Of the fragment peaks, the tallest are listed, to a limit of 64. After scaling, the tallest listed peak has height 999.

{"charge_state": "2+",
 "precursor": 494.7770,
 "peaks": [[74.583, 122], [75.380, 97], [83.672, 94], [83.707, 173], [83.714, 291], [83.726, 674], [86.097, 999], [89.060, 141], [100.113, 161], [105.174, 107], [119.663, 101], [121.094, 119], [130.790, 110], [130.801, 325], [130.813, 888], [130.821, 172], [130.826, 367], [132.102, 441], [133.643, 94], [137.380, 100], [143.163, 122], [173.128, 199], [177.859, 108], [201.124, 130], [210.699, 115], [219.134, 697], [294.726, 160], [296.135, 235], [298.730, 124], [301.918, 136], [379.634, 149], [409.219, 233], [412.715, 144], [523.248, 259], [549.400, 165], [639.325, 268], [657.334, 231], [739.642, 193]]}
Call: SHAIFTISI (confidence 45%) or SHAIFTISL (confidence 45%) or ASHLFTLTV (confidence 5%)
Neutral mass: 987.539 Da
Interpreted peaks (top candidate): {"immonium L/I": 86.097, "y1": 132.102, "y2-H2O": 201.124, "y2": 219.134, "b3": 296.135, "b4": 409.219, "b6-H2O": 639.325, "b6": 657.334}

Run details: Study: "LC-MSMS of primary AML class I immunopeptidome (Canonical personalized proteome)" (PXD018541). The biological material was derived from Homo sapiens. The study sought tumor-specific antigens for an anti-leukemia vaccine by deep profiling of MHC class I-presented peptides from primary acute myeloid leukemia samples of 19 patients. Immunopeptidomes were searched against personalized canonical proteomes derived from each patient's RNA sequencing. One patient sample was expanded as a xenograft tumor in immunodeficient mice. No digest: the peptides were measured without adding a protease. The instrument used was Q Exactive HF.